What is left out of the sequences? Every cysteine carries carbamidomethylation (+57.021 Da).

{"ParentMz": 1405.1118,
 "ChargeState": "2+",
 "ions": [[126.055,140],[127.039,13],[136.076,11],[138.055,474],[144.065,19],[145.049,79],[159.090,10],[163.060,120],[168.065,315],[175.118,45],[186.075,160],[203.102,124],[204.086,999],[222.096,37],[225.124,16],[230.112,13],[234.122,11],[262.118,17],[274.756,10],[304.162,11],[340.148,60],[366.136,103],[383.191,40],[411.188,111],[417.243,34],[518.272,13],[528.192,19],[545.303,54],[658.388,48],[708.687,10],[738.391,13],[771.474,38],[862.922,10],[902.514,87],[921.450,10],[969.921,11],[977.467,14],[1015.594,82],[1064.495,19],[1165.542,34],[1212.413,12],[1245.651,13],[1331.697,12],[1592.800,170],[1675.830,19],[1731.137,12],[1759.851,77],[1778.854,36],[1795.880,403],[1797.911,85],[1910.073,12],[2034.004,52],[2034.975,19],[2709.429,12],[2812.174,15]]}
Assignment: N[Glycan:HexNAc2Hex5]FSNDIMLLQLER, probability 90%
Precursor mass error: -5.9 ppm; Cleavages seen: 9 of 12; Order not shown by the fragments: N1-F2, S3-D5
Fragment matches: [(204.086, "ox HexNAc"), (138.055, "ox HexNAc fragment"), (1795.880, "Y1"), (168.065, "ox HexNAc-2H2O"), (1592.800, "Y0"), (186.075, "ox HexNAc-H2O"), (366.136, "ox HexHexNAc"), (902.514, "y7"), (1015.594, "y8"), (545.303, "y4"), (658.388, "y5"), (175.118, "y1"), (771.474, "y6"), (417.243, "y3"), (528.192, "ox Hex2HexNAc"), (144.065, "ox HexNAc fragment"), (262.118, "b2"), (1331.697, "y11"), (234.122, "a2"), (304.162, "y2")]

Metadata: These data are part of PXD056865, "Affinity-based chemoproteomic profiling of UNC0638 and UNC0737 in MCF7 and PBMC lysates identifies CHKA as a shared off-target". The sample was sourced from Homo sapiens. Cleaved with trypsin. For these measurements the instrument was Q Exactive. Note that fragments of known charge are reported as if singly charged.